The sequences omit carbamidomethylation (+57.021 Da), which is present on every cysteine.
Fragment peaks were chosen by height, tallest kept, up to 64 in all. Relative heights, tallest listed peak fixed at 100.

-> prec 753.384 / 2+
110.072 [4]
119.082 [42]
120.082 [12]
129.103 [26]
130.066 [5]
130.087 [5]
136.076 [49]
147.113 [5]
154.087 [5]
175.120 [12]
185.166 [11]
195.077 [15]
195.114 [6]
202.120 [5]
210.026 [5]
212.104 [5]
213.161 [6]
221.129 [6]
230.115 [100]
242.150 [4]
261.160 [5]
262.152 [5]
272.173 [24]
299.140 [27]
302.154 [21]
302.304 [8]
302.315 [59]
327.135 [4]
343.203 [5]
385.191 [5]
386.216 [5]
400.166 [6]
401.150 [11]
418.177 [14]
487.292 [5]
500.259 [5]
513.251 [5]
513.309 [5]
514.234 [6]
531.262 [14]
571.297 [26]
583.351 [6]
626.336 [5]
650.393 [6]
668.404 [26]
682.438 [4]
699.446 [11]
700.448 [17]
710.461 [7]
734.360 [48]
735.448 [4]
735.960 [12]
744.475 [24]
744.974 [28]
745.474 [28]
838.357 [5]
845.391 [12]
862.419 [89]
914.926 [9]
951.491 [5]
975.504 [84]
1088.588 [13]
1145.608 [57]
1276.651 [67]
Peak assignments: b(2) = 230.12 | y(7) = 862.42 | y(8) = 975.50 | y(11) = 1276.65 | y(10) = 1145.61 | Imm-Y = 136.08 | y(6) = 734.36 | y(5) = 571.30 | y(2) = 272.17 | internal-MGL = 302.15 | b(4) = 418.18 | b(5) = 531.26 | y(9) = 1088.59 | y(7)-NH3 = 845.39 | y(1) = 175.12 | b(4)-NH3 = 401.15 | b(5)-NH3 = 514.23 | b(4)-H2O = 400.17 | b(5)-H2O = 513.25 | a(2) = 202.12 | y(4) = 500.26 | y(3) = 386.22 | b(2)-H2O = 212.10 | b(6)-H2O = 626.34 | internal-IQ = 242.15
Peptide: TQMGLIQYANNPR [0.99]
Modified residues: none; Bond coverage: 11 of 12; Source protein: Integrin alpha-2 (ITGA2, P53710); Species: Bos taurus; Order not fixed by the main ion series: T1-Q2

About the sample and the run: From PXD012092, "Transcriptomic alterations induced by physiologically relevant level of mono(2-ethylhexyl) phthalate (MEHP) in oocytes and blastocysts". The sample derives from Bos taurus. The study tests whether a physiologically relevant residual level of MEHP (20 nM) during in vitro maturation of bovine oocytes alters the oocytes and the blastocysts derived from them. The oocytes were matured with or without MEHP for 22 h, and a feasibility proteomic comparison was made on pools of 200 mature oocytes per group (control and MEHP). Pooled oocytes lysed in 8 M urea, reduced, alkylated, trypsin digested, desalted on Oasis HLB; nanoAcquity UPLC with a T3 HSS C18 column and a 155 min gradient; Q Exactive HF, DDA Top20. Sample conditions: material: in vitro matured oocytes (pool of 200). Enzyme: trypsin.